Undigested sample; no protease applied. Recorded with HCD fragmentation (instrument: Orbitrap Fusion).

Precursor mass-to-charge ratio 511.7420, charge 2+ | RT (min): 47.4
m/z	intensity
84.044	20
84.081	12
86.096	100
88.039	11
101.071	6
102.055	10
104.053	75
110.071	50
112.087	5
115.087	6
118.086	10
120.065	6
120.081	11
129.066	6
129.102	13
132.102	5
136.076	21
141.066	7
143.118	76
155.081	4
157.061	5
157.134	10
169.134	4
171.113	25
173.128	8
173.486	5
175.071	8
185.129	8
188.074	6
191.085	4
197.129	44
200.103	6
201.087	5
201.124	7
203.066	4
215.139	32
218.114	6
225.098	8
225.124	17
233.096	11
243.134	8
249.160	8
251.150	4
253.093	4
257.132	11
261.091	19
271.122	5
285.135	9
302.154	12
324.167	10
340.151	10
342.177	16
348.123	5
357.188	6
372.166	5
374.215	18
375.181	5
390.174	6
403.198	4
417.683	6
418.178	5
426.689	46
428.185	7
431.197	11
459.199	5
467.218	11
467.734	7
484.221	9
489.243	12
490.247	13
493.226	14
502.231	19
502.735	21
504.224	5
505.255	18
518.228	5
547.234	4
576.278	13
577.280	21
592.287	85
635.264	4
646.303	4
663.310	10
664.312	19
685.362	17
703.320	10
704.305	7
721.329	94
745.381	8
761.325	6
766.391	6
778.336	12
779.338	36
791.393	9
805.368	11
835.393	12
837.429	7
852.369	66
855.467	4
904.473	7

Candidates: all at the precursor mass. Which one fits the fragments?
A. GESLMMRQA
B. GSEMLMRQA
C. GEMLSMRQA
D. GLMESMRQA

D. Matched b and y ions per candidate: 6 for A, 6 for B, 8 for C and 13 for D.

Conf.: almost certain
Peak labels:
y2	218.114
y3	374.215
y4	505.255
y5	592.287
y6	721.329
y7	852.369
y7^2	426.689
b2	171.113
b3	302.154
b4	431.197
b5	518.228
b7	805.368
b8^2	467.218
y2-H2O	200.103
y2-NH3	201.087
y3-NH3	357.188
y6-H2O	703.320
y6-NH3	704.305
y7-H2O^2	417.683
y7-NH3^2	418.178
a2	143.118
a4	403.198
parent-H2O^2	502.735
internal ME-CO	233.096
internal ME	261.091
internal MES	348.123
internal SMR	375.181
internal ESMR	504.224
Imm-E-H2O	84.044
Imm-L/I	86.096
Imm-Q	101.071
Imm-E	102.055
Imm-M	104.053
Imm-R-NH3	112.087